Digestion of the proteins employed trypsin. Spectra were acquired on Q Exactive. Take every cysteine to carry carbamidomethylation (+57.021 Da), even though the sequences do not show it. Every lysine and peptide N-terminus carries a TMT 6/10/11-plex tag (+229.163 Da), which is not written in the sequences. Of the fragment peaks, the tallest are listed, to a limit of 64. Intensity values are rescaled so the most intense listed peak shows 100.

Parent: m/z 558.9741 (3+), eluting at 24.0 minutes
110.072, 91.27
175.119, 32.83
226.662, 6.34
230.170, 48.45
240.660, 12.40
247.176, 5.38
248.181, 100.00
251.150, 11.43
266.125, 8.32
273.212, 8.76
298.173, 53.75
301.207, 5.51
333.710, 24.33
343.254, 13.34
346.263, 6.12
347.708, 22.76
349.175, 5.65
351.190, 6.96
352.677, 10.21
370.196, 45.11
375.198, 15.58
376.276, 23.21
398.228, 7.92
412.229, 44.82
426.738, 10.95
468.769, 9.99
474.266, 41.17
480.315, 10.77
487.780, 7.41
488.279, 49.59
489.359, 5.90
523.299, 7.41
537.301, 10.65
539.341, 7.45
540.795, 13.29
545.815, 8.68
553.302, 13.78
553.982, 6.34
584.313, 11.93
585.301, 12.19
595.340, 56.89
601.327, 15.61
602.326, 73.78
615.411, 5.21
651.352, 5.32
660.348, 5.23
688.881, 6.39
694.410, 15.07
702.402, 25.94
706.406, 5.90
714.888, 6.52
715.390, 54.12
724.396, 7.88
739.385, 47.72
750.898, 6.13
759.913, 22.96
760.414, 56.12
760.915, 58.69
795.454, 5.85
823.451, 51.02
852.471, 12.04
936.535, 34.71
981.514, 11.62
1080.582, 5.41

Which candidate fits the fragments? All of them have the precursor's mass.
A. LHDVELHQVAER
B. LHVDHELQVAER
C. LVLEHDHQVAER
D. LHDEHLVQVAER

Answer: A, LHDVELHQVAER. The b and y ion matches total 25 for A, 13 for B, 12 for C and 15 for D.

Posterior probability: 99%
Peak assignments: 110.072 (imm(H)), 175.119 (y(1)), 230.170 (intact tag), 240.660 (b(2) 2+), 251.150 (LH internal), 266.125 (HQ internal), 298.173 (b(3) 2+), 343.254 (b(1)), 347.708 (b(4) 2+), 370.196 (y(6) 2+), 375.198 (y(3)), 412.229 (b(5) 2+), 426.738 (y(7) 2+), 468.769 (b(6) 2+), 474.266 (y(4)), 480.315 (b(2)), 537.301 (b(7) 2+), 540.795 (y(9) 2+), 553.302 (parent-NH3 3+), 584.313 (y(5)-H2O), 585.301 (y(5)-NH3), 595.340 (b(3)), 601.327 (b(8) 2+), 602.326 (y(5)), 694.410 (b(4)), 739.385 (y(6)), 750.898 (b(11) 2+), 795.454 (a(5)), 823.451 (b(5)), 852.471 (y(7)), 936.535 (b(6)), 981.514 (y(8)), 1080.582 (y(9))